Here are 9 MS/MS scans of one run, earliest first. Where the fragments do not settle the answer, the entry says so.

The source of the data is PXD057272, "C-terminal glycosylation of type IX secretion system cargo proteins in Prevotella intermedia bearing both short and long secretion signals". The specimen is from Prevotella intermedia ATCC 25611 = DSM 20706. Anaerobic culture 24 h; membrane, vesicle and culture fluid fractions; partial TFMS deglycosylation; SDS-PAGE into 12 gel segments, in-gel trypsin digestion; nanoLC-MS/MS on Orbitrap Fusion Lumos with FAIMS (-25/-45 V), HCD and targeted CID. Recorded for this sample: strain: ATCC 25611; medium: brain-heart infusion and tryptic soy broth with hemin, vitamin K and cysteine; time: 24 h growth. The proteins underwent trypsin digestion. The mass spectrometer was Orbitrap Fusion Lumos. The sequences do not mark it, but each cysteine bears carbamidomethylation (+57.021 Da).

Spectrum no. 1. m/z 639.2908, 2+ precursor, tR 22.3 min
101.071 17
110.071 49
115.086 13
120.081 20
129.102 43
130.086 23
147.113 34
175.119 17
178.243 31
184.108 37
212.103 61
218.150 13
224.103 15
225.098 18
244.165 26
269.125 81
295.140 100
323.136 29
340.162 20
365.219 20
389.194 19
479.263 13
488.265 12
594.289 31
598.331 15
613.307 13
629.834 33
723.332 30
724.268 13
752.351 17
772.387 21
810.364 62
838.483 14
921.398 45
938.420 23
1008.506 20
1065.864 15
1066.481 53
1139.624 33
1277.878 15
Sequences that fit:
#1 (+26.02)-ANGAQSEDNFAK: probable, 85%
Identified fragments:
101.071	immonium Q
120.081	immonium F
129.102	y1-H2O
130.086	y1-NH3
147.113	y1
184.108	a2
212.103	b2
218.150	y2
269.125	b3
323.136	b4-NH3
340.162	b4
365.219	y3
479.263	y4
594.289	y5
723.332	y6
810.364	y7
921.398	y8-NH3
938.420	y8
1066.481	y10

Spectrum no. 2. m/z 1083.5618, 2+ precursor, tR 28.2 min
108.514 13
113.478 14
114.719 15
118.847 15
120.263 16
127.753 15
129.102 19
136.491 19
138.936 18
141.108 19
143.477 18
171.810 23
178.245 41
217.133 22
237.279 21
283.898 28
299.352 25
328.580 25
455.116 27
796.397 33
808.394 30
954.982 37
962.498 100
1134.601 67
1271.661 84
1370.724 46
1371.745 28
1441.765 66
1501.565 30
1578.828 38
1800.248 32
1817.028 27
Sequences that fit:
#1 IEPFTHAVHAVRPHQGQIE: probable, 90%
Identified fragments:
796.397	b7
808.394	y7
962.498	y17(2+)
1134.601	y10
1271.661	y11
1370.724	y12
1441.765	y13
1578.828	y14

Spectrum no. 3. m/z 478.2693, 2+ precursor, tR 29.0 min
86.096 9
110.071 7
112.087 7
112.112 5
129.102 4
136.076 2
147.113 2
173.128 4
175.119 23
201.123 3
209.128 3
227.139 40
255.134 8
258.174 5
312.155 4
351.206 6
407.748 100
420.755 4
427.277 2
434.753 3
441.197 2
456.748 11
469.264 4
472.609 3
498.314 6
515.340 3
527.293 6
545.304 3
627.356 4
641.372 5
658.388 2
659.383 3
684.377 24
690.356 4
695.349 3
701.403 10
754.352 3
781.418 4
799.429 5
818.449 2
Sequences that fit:
#1 (+26.02)-DLGEALRR: probable, 85%
Identified fragments:
86.096	immonium L/I
112.087	immonium R-NH3
175.119	y1
227.139	a2
255.134	b2
258.174	y4(2+)
312.155	b3
351.206	y6(2+)
407.748	y7(2+)
427.277	y3-NH3
441.197	b4
469.264	prec-H2O(2+)
498.314	y4-NH3
515.340	y4
627.356	y5-NH3
684.377	y6-NH3
701.403	y6
781.418	b7

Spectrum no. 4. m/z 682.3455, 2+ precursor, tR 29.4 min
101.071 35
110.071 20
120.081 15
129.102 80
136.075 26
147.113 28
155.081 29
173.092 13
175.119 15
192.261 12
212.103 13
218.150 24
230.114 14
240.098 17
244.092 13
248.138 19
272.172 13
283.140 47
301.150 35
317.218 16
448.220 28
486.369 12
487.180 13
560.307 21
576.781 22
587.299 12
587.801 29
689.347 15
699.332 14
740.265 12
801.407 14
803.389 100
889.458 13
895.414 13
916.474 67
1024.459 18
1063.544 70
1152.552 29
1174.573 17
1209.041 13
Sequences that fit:
#1 ATQFINENEVAK: secure, 99%
Identified fragments:
101.071	immonium Q
120.081	immonium F
129.102	y1-H2O
147.113	y1
155.081	b2-H2O
173.092	b2
212.103	int TQ-H2O
218.150	y2
230.114	int TQ
244.092	int NE
283.140	b3-H2O
301.150	b3
317.218	y3
448.220	b4
487.180	int NENE
560.307	y5
587.299	y10-H2O(2+)
689.347	y6
803.389	y7
916.474	y8
1063.544	y9
1174.573	y10-NH3

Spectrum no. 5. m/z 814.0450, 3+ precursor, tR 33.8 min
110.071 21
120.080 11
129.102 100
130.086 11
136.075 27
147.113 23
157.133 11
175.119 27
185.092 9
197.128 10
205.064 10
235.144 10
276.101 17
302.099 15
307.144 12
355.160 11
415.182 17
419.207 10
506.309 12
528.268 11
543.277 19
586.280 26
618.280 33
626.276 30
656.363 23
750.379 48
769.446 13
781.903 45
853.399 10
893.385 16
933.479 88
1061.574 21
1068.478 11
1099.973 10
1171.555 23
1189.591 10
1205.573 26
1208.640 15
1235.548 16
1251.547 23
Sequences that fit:
#1 KLDADILM(+31.99)ASDPDADRVGM(+15.99)ACK: uncertain, 40%
Identified fragments:
129.102	y1-H2O
130.086	y1-NH3
147.113	y1
276.101	int GM(+15.99)A
302.099	int DAD
307.144	y2
415.182	int LDAD
419.207	y7(2+)
543.277	b5
586.280	y11-CH4SO(2+)
618.280	y11(2+)
656.363	b6
769.446	b7
1099.973	y20(2+)
1171.555	y11-CH4SO
1205.573	b11
1235.548	y11

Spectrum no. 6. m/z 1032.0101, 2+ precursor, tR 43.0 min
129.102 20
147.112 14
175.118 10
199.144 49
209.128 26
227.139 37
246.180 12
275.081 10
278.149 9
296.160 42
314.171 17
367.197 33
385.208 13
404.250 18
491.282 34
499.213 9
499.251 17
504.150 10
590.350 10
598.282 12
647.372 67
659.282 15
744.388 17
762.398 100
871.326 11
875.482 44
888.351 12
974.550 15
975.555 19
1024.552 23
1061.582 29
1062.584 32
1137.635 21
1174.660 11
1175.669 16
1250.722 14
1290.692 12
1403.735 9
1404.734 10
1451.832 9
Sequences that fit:
#1 (+26.02)-VTSANCNDLSKIDGVSGTAK: probable, 90%
Identified fragments:
129.102	y1-H2O
147.112	y1
199.144	a2
209.128	b2-H2O
227.139	b2
275.081	int NC
296.160	b3-H2O
314.171	b3
367.197	b4-H2O
385.208	b4
499.251	b5
504.150	int NCND
659.282	b6
871.326	b8-NH3
888.351	b8
975.555	y10
1062.584	y11
1175.669	y12
1290.692	y13
1404.734	y14

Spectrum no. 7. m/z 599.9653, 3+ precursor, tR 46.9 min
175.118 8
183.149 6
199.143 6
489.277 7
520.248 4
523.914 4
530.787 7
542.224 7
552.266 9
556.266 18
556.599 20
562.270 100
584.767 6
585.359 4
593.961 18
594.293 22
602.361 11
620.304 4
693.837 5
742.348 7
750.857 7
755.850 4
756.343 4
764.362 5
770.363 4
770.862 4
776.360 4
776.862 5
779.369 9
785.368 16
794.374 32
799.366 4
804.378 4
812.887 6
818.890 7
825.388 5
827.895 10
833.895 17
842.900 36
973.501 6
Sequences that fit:
#1 LPSNFSGGIGVEILSNR plus a calcium ion in place of two protons (+37.947 Da), site not determined: probable, 90%
Identified fragments:
175.118	y1
183.149	a2
489.277	y4
562.270	y16(3+)
593.961	prec-H2O(3+)
594.293	prec-NH3(3+)
602.361	y5
620.304	y12(2+)
693.837	y13(2+)
742.348	b8-H2O
750.857	y14(2+)
785.368	y15-H2O(2+)
794.374	y15(2+)
833.895	y16-H2O(2+)
842.900	y16(2+)

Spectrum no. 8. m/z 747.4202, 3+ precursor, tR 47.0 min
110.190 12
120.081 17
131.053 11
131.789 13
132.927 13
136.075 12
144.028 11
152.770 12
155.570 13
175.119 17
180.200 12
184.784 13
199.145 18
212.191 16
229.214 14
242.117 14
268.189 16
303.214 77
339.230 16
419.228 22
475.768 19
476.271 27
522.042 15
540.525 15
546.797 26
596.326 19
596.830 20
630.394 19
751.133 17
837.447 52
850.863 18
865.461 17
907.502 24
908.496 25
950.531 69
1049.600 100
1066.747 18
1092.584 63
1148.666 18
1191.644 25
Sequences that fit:
#1 (+26.02)-ISIRPEDLVVGQNYIVDKR: outside chance, 30%
Identified fragments:
136.075	immonium Y
175.119	y1
199.145	a2
303.214	y2
419.228	b7(2+)
475.768	b8(2+)
546.797	y9(2+)
596.326	y10(2+)
596.830	y10(2+) M+1
630.394	y5
837.447	b7
907.502	y7
950.531	b8
1049.600	b9
1092.584	y9
1148.666	b10
1191.644	y10

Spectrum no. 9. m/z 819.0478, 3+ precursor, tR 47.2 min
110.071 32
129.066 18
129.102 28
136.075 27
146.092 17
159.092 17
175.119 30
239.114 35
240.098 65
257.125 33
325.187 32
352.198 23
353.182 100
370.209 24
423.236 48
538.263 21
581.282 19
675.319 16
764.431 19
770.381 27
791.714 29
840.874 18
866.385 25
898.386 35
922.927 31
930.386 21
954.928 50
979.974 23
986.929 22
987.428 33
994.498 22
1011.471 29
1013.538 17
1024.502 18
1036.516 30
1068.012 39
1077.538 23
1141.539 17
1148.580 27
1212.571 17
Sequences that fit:
#1 QQLLLDDSEHAMM(+15.99)M(+31.99)LLDFTR: outside chance, 15%
#2 QQLLLDDSEHAM(+31.99)M(+15.99)MLLDFTR: outside chance, 10%
#3 QQLLLDDSEHAM(+31.99)MM(+15.99)LLDFTR: outside chance, 10%
Too few site-determining ions to place the modification firmly.
Identified fragments (top candidate):
110.071	immonium H
175.119	y1
239.114	b2-H2O
240.098	b2-NH3
257.125	b2
352.198	b3-H2O
353.182	b3-NH3
370.209	b3
423.236	y3
538.263	y4
581.282	b10-H2O(2+)
764.431	y6
898.386	y15-CH4SO(2+)
930.386	y15(2+)
954.928	y16-CH4SO(2+)
986.929	y16(2+)
987.428	y16(2+) M+1
1024.502	b9-H2O
1141.539	y9-CH4SO
1212.571	y10-CH4SO